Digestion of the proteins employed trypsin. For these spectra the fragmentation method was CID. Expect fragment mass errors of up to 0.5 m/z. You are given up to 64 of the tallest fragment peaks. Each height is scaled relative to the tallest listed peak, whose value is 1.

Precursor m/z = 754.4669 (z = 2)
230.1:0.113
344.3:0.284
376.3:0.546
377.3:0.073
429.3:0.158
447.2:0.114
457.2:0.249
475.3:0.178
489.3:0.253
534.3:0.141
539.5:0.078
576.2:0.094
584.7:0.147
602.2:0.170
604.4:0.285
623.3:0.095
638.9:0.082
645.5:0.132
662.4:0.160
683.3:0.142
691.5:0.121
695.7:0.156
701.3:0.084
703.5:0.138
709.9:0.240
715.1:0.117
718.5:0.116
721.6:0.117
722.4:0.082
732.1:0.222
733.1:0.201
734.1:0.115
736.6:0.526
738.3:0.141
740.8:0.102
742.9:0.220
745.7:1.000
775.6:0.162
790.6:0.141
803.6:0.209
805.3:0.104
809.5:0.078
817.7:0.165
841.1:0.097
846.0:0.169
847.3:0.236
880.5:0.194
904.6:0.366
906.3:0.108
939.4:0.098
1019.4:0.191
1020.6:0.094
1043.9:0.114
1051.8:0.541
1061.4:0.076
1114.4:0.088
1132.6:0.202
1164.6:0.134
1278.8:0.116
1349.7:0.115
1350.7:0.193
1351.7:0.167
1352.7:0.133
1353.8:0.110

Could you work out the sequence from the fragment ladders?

Precursor m/z 754.4669, charge 2+, neutral mass 1506.919 Da.

With water plus a proton (19.018) as the starting point, the y ladder from the C-terminus reads:
y1 376.3: +357.3 = K(+229.16)
y2 489.3: +113.0 = L/I
y3 602.2: +112.9 = L/I
y4 703.5: +101.3 = T
y5 817.7: +114.2 = N
y6 904.6: +86.9 = S
y7 1051.8: +147.2 = F
y8 1164.6: +112.8 = L/I
Gap from the last y ion to MH+: 343.3 = N with the terminal +229.16

b series, reading in from the N-terminus, initial value a proton (1.007):
b1 344.3: +343.3 = N with the terminal +229.16
b2 457.2: +112.9 = L/I
b3 604.4: +147.2 = F
b4 691.5: +87.1 = S
b5 805.3: +113.8 = N
b6 906.3: +101.0 = T
b7 1019.4: +113.1 = L/I
b8 1132.6: +113.2 = L/I
From the end of the b ladder to the whole peptide (MH+, less water): 357.3 = K(+229.16)

For the matched peptide, (tmt)-NIFSNTLLK(tmt), the calculated mass is 1506.918 Da. Telling L from I takes more than these masses.

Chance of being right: 99%
Fragment matches:
344.3 b1
376.3 y1
377.3 y1 13C
429.3 a2
457.2 b2
489.3 y2
576.2 a3
602.2 y3
604.4 b3
691.5 b4
703.5 y4
745.7 precursor-H2O++
805.3 b5
817.7 y5
904.6 y6
906.3 b6
1019.4 b7
1020.6 b7 13C
1051.8 y7
1132.6 b8
1164.6 y8